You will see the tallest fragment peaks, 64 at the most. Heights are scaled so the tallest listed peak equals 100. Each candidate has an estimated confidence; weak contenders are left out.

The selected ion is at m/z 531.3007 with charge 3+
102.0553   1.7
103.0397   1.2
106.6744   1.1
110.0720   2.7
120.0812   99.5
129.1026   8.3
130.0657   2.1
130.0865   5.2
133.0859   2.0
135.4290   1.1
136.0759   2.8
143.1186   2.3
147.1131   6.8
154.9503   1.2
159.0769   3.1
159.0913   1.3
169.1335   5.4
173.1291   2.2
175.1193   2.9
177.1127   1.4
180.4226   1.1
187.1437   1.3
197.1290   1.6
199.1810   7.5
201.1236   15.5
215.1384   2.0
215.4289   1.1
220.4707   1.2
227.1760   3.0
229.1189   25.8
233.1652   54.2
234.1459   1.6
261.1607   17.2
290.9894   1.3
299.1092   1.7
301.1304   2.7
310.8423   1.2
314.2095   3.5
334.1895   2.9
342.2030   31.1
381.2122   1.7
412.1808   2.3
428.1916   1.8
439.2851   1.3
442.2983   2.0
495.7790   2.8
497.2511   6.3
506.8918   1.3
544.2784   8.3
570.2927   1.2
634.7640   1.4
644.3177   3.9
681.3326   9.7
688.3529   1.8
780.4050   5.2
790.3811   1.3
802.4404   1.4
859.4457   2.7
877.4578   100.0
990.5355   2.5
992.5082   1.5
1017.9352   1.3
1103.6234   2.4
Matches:
1) FLLDLLPVHYFSK (confident, 99%)
Formula: C80H118N16O18 | Monoisotopic mass: 1590.8810 Da | Precursor mass error: -0.5 ppm | Intensity explained: 89% | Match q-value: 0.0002 | Source protein: Rab geranylgeranyl transferase component A, putative (Tb09.160.4680, Q38ET8) | Protein positions: 460-472 | Taxon: Trypanosoma brucei
Peak identities:
102.0553   1.7 "?"
103.0397   1.2 "?"
106.6744   1.1 "?"
110.0720   2.7 "imm H"
120.0812   99.5 "imm F"
129.1026   8.3 "y1-H2O"
130.0657   2.1 "?"
130.0865   5.2 "y1-NH3"
133.0859   2.0 "?"
135.4290   1.1 "?"
136.0759   2.8 "imm Y"
143.1186   2.3 "?"
147.1131   6.8 "y1"
154.9503   1.2 "?"
159.0769   3.1 "?"
159.0913   1.3 "?"
169.1335   5.4 "int. PV-CO"
173.1291   2.2 "?"
175.1193   2.9 "?"
177.1127   1.4 "?"
180.4226   1.1 "?"
187.1437   1.3 "?"
197.1290   1.6 "int. PV"
199.1810   7.5 "int. LL-CO"
201.1236   15.5 "int. LD-CO"
215.1384   2.0 "?"
215.4289   1.1 "?"
220.4707   1.2 "?"
227.1760   3.0 "int. LL"
229.1189   25.8 "int. LD"
233.1652   54.2 "a2"
234.1459   1.6 "y2"
261.1607   17.2 "b2"
290.9894   1.3 "?"
299.1092   1.7 "?"
301.1304   2.7 "int. HY"
310.8423   1.2 "?"
314.2095   3.5 "?"
334.1895   2.9 "int. PVH"
342.2030   31.1 "int. LLD"
381.2122   1.7 "y3"
412.1808   2.3 "?"
428.1916   1.8 "?"
439.2851   1.3 "?"
442.2983   2.0 "?"
495.7790   2.8 "y8++"
497.2511   6.3 "int. PVHY"
506.8918   1.3 "?"
544.2784   8.3 "y4"
570.2927   1.2 "?"
634.7640   1.4 "?"
644.3177   3.9 "int. PVHYF"
681.3326   9.7 "y5"
688.3529   1.8 "?"
780.4050   5.2 "y6"
790.3811   1.3 "?"
802.4404   1.4 "?"
859.4457   2.7 "y7-H2O"
877.4578   100.0 "y7"
990.5355   2.5 "y8"
992.5082   1.5 "?"
1017.9352   1.3 "?"
1103.6234   2.4 "y9"

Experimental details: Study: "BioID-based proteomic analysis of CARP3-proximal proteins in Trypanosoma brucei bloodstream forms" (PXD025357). Taxon: Trypanosoma brucei. Sample conditions: material: cells; time: bloodstream form. Digestion protease: trypsin. Spectra were acquired on Q Exactive. Peaks come from MaxQuant's processed lists, in which most multiply charged fragments are given as 1+.